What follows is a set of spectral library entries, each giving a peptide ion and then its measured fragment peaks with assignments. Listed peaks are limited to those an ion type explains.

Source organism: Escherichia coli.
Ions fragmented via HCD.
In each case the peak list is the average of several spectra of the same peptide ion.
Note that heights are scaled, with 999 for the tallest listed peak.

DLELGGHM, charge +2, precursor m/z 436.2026
	643.285 [199] "y_6"
	625.276 [176] "y_6-H2O"
	514.244 [202] "y_5"
	413.241 [12] "int(LELG)"
	401.160 [253] "y_4"
	383.151 [20] "y_4-H2O"
	365.193 [61] "int(LGGH)"
	358.161 [90] "b_3"
	344.139 [57] "y_3"
	340.151 [13] "b_3-H2O"
	287.117 [153] "y_2"
	269.106 [23] "y_2-H2O"
	252.109 [78] "int(GGH)"
	229.118 [256] "b_2"
	211.109 [14] "b_2-H2O"
	201.123 [999] "a_2"
	195.088 [29] "int(GH)"
	171.113 [15] "int(LG)"
Probability: 99%

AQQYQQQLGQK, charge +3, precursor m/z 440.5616
	701.393 [87] "y_6"
	684.367 [147] "y_6-NH3"
	619.284 [74] "b_5"
	602.255 [49] "b_5-NH3"
	573.335 [132] "y_5"
	556.308 [215] "y_5-NH3"
	491.224 [228] "b_4"
	474.198 [101] "b_4-NH3"
	463.228 [62] "a_4"
	445.276 [464] "y_4"
	332.192 [669] "y_3"
	328.161 [655] "b_3"
	315.166 [157] "y_3-NH3"
	311.135 [177] "b_3-NH3"
	275.171 [145] "y_2"
	258.144 [146] "y_2-NH3"
	257.160 [85] "y_2-H2O"
	257.124 [134] "int(QQ)"
	200.103 [798] "b_2"
	186.087 [137] "int(GQ)"
	183.076 [325] "b_2-NH3"
	171.113 [51] "int(LG)"
	158.092 [38] "int(GQ-CO)"
	147.113 [576] "y_1"
	143.118 [29] "int(LG-CO)"
	136.076 [679] "Imm-Y"
	130.086 [303] "y_1-NH3"
	129.102 [621] "y_1-H2O"
	101.071 [999] "Imm-Q"
Probability: 99%